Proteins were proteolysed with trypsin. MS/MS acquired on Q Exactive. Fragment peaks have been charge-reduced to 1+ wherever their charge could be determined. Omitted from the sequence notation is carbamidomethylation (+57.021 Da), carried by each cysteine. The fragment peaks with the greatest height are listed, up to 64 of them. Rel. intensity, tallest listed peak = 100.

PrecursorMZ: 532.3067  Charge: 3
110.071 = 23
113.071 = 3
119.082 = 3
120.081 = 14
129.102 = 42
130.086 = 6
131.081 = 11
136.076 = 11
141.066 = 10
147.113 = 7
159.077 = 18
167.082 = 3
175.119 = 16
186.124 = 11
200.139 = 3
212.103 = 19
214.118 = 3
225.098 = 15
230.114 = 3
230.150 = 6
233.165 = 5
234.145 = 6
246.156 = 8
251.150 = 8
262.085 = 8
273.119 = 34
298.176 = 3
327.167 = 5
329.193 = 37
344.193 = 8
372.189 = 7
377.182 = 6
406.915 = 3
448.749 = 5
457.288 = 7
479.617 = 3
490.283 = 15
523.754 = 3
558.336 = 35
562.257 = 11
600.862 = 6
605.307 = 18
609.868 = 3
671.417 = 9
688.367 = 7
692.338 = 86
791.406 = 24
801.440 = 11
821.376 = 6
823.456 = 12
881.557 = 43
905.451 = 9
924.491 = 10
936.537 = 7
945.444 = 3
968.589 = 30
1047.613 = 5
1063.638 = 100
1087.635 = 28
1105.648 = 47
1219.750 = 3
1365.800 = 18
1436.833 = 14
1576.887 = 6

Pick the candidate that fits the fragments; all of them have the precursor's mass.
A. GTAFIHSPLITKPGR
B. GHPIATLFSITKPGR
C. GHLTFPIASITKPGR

It is A, GTAFIHSPLITKPGR. Ion types: b and y; matched: 15 for A, 6 for B and 6 for C.

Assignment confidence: near certain
Peaks accounted for: 110.071 = H immonium, 120.081 = F immonium, 131.081 = a_2, 141.066 = b_2-H2O, 159.077 = b_2, 175.119 = y_1, 212.103 = b_3-H2O, 225.098 = int HS, 230.114 = b_3, 230.150 = int TK, 251.150 = int IH, 298.176 = int SPL, 329.193 = y_3, 377.182 = b_4, 457.288 = y_4, 479.617 = y_13^3, 558.336 = y_5, 600.862 = y_11-H2O^2, 609.868 = y_11^2, 671.417 = y_6, 881.557 = y_8, 924.491 = b_9, 968.589 = y_9, 1087.635 = y_10-H2O, 1105.648 = y_10, 1365.800 = y_12, 1436.833 = y_13